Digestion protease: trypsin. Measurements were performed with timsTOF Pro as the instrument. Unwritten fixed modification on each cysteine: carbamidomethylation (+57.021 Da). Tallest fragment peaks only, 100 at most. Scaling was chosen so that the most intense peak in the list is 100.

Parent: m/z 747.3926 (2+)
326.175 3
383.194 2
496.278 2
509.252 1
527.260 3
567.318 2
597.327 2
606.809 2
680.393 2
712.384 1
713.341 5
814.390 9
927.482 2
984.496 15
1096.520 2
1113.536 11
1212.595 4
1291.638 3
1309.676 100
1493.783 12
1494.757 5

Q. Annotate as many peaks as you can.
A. 527.26 [y5], 713.34 [y6], 814.39 [y7], 927.48 [y8], 984.50 [y9], 1113.54 [y10], 1212.60 [y11], 606.81 [y11++], 1309.68 [y12], 567.32 [b6], 680.39 [b7], 509.25 [y5-H2O], 1096.52 [y10-NH3], 1291.64 [y12-H2O], 1493.78 [precursor], 326.18 [PVE internal], 383.19 [PVEG internal], 496.28 [PVEGL internal], 597.33 [PVEGLT internal]

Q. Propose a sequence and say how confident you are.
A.
1. ALPVEGLTWGEGHK (confidence 99%)

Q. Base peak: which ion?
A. The peak at m/z 1309.676 comes from y12, that is, the last 12 residues (PVEGLTWGEGHK), charge 1+.